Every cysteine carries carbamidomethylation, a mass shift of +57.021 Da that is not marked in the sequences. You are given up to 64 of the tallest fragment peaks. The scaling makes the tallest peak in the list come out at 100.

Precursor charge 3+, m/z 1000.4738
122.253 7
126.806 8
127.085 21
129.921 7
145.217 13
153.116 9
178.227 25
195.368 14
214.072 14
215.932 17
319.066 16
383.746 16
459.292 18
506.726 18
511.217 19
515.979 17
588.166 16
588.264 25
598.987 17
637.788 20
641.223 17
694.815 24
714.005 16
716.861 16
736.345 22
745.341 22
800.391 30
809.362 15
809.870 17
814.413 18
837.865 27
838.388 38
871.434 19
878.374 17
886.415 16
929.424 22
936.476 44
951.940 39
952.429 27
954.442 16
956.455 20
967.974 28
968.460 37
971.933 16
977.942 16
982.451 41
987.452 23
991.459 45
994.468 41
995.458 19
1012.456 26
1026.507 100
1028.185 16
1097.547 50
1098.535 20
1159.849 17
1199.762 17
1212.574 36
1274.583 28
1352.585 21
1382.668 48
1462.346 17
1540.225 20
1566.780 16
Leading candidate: GPPDHEEHLYVNTQGLDAPEPEDSPKK (90%)
Theoretical neutral mass: 2998.3945 Da; Intensity explained: 41%; Backbone bonds with an ion: 11 of 26
What each peak is: a2 = 127.085; y4 = 459.292; b9²⁺ = 506.726; b10²⁺ = 588.264; b11²⁺ = 637.788; b12²⁺ = 694.815; b13-H2O²⁺ = 736.345; b13²⁺ = 745.341; b14²⁺ = 809.362; b14²⁺+i = 809.870; b15²⁺ = 837.865; b17²⁺ = 951.940; b18²⁺ = 987.452; y18²⁺ = 994.468; b9 = 1012.456; y9 = 1026.507; y10 = 1097.547; y11 = 1212.574; b11 = 1274.583; y13 = 1382.668

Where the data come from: Conditions of this sample: run type: standard. Ions fragmented via HCD. These are synthetic peptides, not a digest.